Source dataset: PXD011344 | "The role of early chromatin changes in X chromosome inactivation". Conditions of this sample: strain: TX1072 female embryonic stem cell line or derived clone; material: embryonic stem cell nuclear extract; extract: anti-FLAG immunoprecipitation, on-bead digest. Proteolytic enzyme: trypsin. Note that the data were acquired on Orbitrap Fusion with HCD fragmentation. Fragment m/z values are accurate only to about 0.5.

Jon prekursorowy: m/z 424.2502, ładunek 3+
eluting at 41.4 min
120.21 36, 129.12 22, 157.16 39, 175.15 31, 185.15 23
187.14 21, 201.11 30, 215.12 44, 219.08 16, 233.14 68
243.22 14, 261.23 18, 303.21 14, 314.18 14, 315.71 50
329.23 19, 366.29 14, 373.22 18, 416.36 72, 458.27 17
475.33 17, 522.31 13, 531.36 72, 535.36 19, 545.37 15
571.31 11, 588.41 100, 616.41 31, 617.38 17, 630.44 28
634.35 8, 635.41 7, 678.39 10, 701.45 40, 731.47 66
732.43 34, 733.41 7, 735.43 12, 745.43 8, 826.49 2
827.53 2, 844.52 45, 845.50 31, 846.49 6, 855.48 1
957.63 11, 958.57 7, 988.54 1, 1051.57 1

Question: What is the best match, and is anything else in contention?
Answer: {"LAEIIDAELKR": "confident"}

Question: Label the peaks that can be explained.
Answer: y3 = 416.36, y6 = 731.47, y7 = 844.52, a2 or y1-18 = 157.16, y6+i = 732.43, y5 = 616.41, y1 = 175.15, y7+i = 845.50, b2 = 185.15, y5+i = 617.38, y4 = 545.37, y6(2+) = 366.29, y2 = 303.21, b3 = 314.18, b5-18 = 522.31, y8 = 957.63, y8+i = 958.57, y7-17 = 827.53, b8 = 855.48